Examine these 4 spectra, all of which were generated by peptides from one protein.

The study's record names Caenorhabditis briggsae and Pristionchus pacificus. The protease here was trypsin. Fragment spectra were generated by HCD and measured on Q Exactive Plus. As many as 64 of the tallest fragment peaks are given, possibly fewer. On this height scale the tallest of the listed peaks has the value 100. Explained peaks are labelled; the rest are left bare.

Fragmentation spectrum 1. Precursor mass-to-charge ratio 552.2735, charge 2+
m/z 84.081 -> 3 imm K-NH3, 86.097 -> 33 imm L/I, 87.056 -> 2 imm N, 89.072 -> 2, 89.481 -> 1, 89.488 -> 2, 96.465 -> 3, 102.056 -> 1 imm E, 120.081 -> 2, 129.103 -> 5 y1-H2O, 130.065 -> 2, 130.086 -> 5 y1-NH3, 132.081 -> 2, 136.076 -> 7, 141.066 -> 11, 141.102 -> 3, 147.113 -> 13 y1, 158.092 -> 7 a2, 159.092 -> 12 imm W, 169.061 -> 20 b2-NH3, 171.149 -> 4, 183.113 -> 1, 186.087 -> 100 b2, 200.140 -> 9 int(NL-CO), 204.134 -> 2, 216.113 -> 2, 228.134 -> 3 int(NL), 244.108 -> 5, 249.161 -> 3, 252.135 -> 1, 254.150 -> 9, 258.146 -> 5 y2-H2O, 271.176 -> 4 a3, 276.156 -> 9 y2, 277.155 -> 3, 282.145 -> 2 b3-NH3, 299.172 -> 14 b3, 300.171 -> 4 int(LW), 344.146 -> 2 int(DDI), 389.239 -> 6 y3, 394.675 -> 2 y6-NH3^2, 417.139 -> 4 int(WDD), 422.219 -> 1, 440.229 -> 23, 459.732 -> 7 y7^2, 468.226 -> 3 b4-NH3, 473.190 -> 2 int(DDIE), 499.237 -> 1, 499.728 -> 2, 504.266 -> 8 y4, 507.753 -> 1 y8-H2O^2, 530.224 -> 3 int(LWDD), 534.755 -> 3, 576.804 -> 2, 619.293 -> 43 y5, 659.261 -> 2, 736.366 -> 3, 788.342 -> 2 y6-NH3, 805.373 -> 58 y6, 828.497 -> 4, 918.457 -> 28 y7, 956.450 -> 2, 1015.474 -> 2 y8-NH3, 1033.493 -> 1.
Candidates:
#1 ANLWDDIEK (99%)

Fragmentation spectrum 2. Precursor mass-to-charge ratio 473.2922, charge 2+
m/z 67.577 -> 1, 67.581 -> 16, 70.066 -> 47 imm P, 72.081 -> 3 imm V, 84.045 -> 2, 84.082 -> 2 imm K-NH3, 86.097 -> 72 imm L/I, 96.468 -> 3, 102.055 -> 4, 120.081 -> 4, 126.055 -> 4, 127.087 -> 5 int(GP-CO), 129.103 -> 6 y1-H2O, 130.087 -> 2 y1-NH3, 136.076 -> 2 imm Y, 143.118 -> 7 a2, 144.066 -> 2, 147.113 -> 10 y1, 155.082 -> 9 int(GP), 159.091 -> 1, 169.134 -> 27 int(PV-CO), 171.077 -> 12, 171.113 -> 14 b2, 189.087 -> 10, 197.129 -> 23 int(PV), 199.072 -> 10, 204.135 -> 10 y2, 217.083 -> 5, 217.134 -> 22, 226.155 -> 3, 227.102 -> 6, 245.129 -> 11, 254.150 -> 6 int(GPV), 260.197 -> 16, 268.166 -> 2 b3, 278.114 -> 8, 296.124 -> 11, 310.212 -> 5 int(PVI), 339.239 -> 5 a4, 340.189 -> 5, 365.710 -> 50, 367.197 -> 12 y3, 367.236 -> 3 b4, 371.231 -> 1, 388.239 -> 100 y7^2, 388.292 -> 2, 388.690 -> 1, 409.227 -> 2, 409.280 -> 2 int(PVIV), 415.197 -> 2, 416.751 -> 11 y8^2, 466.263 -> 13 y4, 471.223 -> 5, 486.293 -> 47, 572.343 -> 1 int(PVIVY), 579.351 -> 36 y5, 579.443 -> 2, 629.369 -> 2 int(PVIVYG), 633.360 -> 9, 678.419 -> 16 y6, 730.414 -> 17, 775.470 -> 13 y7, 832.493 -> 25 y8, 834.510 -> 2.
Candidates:
#1 LGPVIVYGK (99%)

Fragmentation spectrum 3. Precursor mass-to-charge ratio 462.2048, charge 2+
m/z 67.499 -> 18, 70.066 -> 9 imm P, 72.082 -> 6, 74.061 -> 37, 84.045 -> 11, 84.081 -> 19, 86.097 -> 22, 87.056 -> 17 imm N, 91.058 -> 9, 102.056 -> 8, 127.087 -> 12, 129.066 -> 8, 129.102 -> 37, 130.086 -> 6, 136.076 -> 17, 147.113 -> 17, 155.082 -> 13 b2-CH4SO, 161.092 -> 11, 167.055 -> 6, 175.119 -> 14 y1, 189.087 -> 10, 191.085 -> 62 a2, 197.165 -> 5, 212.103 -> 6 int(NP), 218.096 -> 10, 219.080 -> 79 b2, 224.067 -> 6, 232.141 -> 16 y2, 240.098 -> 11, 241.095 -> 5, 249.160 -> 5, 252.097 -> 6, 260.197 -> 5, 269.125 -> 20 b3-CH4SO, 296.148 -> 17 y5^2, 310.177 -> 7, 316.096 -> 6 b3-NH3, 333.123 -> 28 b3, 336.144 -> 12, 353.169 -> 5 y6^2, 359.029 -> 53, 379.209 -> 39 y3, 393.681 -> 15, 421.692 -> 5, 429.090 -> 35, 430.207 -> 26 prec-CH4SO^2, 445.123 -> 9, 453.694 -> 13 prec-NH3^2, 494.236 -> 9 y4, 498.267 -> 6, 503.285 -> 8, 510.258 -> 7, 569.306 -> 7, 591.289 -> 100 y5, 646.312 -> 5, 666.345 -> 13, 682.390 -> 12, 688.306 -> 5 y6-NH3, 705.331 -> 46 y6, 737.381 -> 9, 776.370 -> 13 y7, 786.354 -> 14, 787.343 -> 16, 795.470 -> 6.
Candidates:
#1 M(ox)ANPDFGR (99%)

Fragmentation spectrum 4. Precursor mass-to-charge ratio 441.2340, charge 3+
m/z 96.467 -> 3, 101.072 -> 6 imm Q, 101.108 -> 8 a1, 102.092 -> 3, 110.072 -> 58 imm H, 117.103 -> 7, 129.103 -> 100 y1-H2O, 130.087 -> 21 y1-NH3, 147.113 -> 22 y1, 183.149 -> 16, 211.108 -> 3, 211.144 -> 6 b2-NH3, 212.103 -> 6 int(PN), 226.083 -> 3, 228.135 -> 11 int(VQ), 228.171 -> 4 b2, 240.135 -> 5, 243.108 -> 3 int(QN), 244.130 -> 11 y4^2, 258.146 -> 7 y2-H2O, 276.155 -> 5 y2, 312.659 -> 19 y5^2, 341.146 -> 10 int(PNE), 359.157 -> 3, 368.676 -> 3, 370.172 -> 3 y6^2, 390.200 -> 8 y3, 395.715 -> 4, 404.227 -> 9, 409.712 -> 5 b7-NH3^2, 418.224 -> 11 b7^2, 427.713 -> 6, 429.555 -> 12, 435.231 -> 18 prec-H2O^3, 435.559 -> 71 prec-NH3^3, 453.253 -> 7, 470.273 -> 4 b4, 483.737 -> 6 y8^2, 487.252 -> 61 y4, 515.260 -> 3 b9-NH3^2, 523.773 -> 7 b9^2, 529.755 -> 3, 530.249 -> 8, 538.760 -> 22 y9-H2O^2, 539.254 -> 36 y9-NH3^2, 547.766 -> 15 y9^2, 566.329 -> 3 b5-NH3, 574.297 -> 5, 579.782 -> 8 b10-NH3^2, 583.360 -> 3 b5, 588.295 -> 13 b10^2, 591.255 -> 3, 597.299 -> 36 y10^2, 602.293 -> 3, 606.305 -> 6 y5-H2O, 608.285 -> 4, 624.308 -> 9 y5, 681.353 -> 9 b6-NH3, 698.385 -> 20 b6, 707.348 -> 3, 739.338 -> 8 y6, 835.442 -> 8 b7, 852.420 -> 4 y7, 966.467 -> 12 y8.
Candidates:
#1 KVQNLDHPNEK (99%)

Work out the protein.
Large ribosomal subunit protein uL4 C-terminal domain-containing protein (WBGene00284752, A0A8R1V4J0, Pristionchus pacificus).

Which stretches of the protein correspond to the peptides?
ANLWDDIEK (173-181), LGPVIVYGK (204-212), MANPDFGR (283-290), KVQNLDHPNEK (345-355).

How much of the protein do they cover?
Coverage = 37/379 residues = 10%.